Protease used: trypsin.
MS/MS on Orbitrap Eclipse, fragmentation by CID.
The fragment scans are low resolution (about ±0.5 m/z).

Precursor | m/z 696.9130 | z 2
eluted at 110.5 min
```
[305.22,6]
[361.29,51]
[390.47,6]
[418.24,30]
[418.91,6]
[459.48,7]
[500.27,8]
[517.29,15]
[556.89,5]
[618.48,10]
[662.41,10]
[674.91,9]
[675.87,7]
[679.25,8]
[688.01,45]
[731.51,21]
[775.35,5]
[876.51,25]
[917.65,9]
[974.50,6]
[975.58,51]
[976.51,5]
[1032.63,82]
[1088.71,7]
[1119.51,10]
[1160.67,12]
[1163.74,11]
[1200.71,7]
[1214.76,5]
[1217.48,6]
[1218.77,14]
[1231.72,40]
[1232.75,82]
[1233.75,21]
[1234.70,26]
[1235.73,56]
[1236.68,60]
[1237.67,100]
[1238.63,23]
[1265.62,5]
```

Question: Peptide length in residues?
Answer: It has 9 residues.

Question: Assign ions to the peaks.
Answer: 361.29: y3; 662.41: y5; 775.35: y6; 876.51: y7; 975.58: y8; 418.24: b1; 517.29: b2; 618.48: b3; 731.51: b4; 917.65: b5; 1032.63: b6; 1218.77: b8; 1200.71: b8-H2O; 390.47: a1; 688.01: p-H2O^2; 976.51: y8 13C

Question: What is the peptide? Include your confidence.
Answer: (+304.21)-LVTLWDSVR [99%]

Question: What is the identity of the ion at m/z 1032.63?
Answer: m/z 1032.63 is identified as b6, representing the first 6 residues (LVTLWD), charge 1+.

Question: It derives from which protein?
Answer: Isoform 4 of Disks large homolog 2 (Dlg2, Q91XM9-4), residues 66 to 74 (other genes whose proteins hold it: 3).

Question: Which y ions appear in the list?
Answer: y3, y5, y6, y7 and y8.

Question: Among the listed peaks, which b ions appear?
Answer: b1, b2, b3, b4, b5, b6 and b8.